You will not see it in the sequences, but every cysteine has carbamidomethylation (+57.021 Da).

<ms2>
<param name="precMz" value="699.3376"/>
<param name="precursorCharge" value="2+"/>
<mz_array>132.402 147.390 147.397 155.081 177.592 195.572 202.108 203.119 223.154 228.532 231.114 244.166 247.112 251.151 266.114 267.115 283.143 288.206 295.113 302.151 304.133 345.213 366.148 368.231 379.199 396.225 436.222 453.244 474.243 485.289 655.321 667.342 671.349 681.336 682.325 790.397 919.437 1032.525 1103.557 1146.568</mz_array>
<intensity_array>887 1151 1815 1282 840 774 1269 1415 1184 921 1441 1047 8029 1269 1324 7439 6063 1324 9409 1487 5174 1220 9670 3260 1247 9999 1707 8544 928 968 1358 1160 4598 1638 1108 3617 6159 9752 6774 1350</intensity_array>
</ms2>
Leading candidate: M(ox)FALESGEATTPK
Posterior probability: 99%
Modified residues: oxidation on M1 | Monoisotopic mass: 1396.6544 Da | Mass error: +4.4 ppm | Backbone bonds with an ion: 6 of 12 | From protein: Afadin isoform X1 (LOC113495058, A0A7E5VM85) | Protein positions: 1746-1758 | Organism: Trichoplusia ni | Neutral mass: 1396.661 Da
Peaks accounted for:
  231.114 b2-CH4SO
  244.166 y2
  267.115 a2
  295.113 b2
  302.151 b3-CH4SO
  345.213 y3
  366.148 b3
  790.397 y8
  919.437 y9
  1032.525 y10
  1103.557 y11

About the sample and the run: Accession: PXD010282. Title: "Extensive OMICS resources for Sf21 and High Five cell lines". The study's record names Spodoptera frugiperda and Trichoplusia ni. Recorded for this sample: strain: High Five; material: cells; extract: tryptic peptides, high pH reversed-phase prefractionated; method: MaxQuant Andromeda peak list, HCD FTMS. Cleaved with trypsin. Where isotope peaks gave a fragment's charge, it was converted to its singly charged m/z.